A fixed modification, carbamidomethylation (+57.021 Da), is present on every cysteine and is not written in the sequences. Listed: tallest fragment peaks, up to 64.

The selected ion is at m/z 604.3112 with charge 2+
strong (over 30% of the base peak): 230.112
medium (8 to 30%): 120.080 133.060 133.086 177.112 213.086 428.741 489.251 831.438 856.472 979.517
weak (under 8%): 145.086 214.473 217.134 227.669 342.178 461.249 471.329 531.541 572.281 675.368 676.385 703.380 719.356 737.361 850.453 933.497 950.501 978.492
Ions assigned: 133.06 y1+, 230.11 y2+, 342.18 b3+, 489.25 b4+, 737.36 b6+, 850.45 b7+, 978.49 b8+, 213.09 y2-NH3+, 719.36 b6-H2O+, 217.13 a2+, 703.38 int(PPFFTL), 120.08 imm F
First choice: FPPFFTLQPN
Estimated confidence: 99%
Mods: none; Error: +0.4 ppm; Intensity explained: 59%; Cleavages seen: 6 of 9; From protein: Vacuolar protein-sorting-associated protein 25 (VPS25, Q9BRG1); Measured neutral mass: 1206.608 Da; Termini: one end was not made by the enzyme; Residues whose order the peaks leave open: F1-P3, F5-T6

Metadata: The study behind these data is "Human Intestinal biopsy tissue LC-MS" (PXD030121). The analysed material came from Homo sapiens. Proteomic analysis of colon biopsy tissue from ulcerative colitis patients, comparing responders and non-responders to infliximab, and severe versus mild disease without infliximab history. The aim is to identify candidate drug targets and predictors of non-response to infliximab. The sample: material: colon biopsy tissue; clinical group: severe ulcerative colitis; treatment: none (no infliximab history). The protease used was trypsin. Recorded with HCD fragmentation (instrument: Orbitrap Exploris 480).